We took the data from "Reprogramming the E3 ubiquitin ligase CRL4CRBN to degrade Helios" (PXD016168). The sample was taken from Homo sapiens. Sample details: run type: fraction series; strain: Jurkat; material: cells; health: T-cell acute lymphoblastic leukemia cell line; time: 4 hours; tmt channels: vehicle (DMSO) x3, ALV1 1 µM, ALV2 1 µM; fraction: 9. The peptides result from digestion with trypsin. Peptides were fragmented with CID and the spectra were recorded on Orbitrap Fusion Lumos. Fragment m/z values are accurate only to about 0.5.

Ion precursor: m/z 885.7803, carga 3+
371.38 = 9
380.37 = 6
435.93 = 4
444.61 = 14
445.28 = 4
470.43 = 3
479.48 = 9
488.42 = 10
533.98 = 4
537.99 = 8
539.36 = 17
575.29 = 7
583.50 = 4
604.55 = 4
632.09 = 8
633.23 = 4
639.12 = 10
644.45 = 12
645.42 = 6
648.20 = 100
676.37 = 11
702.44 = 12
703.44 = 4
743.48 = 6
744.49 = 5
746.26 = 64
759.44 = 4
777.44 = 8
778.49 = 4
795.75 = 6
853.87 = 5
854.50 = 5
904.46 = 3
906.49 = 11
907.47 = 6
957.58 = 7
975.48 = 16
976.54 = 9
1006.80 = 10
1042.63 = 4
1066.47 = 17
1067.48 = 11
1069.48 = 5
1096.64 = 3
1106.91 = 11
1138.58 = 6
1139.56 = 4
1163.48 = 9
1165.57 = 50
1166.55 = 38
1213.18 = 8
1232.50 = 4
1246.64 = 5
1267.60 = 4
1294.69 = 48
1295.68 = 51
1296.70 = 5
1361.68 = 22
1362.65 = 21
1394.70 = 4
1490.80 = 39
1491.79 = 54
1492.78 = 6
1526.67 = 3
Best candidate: [+229.1629]-GSSNTTEC[+57.0215]VPVPTSEHVAEIVGR (99%)
Modifications: a TMT 6/10/11-plex tag on the N-terminus and carbamidomethylation on C8; Formula: C108[13C]4H184N31[15N]O40S; Theoretical neutral mass: 2654.3173 Da; Precursor error: +0.7 ppm; Intensity explained: 60%; Bond coverage: 12 of 22; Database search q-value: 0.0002; From protein: RNA-binding protein MEX3A (MEX3A, A1L020); Position in protein: 128-150; Species: Homo sapiens; Neutral mass: 2654.319 Da; Order taken from the database: G1-N4, P10-V11, P12-T13, S14-H16, A18-E19, V21-R23
Identified fragments: y12^2 at 648.20, y14^2 at 746.26, b9 at 1165.57, y12 at 1294.69, y14 at 1490.80, b9 13C at 1166.55, b11 at 1361.68, b11 13C at 1362.65, b8 at 1066.47, y6 at 644.45, b8 13C at 1067.48, b7 at 906.49, b19^2 at 1106.91, b5 at 676.37, b17^2 at 1006.80, b20^2 at 1163.48, b6 at 777.44, b4 at 575.29, y15^2 at 795.75, y7 at 743.48, b7 13C at 907.47, y6 13C at 645.42, b6-18 at 759.44, b6 13C at 778.49, y10 at 1096.64